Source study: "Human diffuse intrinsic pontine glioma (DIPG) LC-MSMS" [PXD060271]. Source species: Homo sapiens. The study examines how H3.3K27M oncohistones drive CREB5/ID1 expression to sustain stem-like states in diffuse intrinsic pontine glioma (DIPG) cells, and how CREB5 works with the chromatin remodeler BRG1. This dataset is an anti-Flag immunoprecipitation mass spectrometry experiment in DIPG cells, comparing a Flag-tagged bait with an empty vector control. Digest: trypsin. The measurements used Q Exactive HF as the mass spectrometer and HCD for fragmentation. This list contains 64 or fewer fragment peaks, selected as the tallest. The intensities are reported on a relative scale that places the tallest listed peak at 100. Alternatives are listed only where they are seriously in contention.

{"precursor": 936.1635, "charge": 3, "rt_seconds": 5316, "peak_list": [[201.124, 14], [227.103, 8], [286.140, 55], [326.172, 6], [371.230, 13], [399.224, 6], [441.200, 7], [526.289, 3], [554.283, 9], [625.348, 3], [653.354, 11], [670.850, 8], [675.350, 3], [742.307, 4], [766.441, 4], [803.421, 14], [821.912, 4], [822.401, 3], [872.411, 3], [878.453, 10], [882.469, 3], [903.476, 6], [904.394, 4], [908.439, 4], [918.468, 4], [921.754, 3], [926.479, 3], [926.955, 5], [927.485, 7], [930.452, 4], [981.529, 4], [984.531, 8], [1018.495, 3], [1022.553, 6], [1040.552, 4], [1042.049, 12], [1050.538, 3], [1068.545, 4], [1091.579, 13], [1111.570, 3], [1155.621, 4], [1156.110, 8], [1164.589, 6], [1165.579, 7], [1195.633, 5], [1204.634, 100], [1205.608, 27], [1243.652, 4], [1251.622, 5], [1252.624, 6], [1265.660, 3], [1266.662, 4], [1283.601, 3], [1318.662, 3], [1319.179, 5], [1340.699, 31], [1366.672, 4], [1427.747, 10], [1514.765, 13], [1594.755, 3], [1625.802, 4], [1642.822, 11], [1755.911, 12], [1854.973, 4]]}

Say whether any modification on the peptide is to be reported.
No modification to report.

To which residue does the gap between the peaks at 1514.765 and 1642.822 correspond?
Taking the difference yields 128.057, in agreement with glutamine (Q), residue mass 128.059.

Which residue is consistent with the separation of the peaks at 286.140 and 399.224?
Delta = 113.084; match: leucine or isoleucine (L/I) (residue mass 113.084).

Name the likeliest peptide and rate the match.
1. GLDIPEVDLVIQSSPPKDVESYIHR (confidence 0.99)

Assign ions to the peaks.
227.10 = internal-PE; 286.14 = b3; 326.17 = internal-DIP; 371.23 = a4; 399.22 = b4; 441.20 = internal-PEVD; 554.28 = internal-PEVDL; 653.35 = internal-PEVDLV; 670.85 = y11++; 675.35 = y5; 821.91 = y14++; 878.45 = y15++; 903.48 = y7; 984.53 = y17++; 1018.50 = y8; 1042.05 = y18++; 1091.58 = y19++; 1156.11 = y20++; 1195.63 = y21-H2O++; 1204.63 = y21++; 1243.65 = y10; 1318.66 = y23++; 1340.70 = y11; 1427.75 = y12; 1514.77 = y13; 1625.80 = y14-NH3; 1642.82 = y14; 1755.91 = y15; 1854.97 = y16